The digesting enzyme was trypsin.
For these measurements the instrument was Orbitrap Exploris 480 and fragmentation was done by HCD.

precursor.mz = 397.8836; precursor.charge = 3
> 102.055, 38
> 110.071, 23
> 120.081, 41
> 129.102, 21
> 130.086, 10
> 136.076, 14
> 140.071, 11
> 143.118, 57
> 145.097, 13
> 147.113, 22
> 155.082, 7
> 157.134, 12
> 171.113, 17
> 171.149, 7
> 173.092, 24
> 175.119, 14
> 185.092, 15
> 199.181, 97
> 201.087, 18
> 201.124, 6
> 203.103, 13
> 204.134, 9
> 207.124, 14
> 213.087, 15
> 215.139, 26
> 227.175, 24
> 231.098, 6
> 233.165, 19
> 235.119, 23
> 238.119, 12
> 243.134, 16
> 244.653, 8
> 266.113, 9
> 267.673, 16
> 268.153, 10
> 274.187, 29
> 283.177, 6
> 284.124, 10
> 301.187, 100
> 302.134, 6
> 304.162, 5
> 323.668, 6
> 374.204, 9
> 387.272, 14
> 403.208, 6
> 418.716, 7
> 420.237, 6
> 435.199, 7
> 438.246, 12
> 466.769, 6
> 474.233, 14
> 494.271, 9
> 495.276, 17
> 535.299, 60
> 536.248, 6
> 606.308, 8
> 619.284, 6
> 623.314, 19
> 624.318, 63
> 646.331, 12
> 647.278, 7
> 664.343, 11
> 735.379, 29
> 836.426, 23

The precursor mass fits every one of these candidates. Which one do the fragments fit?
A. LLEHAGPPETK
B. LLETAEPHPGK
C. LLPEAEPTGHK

Candidate B.

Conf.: secure
Matched peaks: 102.055 (immonium E) | 110.071 (immonium H) | 129.102 (y1-H2O) | 130.086 (y1-NH3) | 147.113 (y1) | 199.181 (a2) | 204.134 (y2) | 227.175 (b2) | 268.153 (y5++) | 283.177 (y3-H2O) | 284.124 (internal-ETA-H2O) | 301.187 (y3) | 302.134 (internal-ETA) | 323.668 (y6-H2O++) | 418.716 (y8++) | 420.237 (y4-H2O) | 435.199 (internal-AEPH) | 438.246 (y4) | 474.233 (y9-H2O++) | 535.299 (y5) | 646.331 (y6-H2O) | 664.343 (y6) | 735.379 (y7) | 836.426 (y8)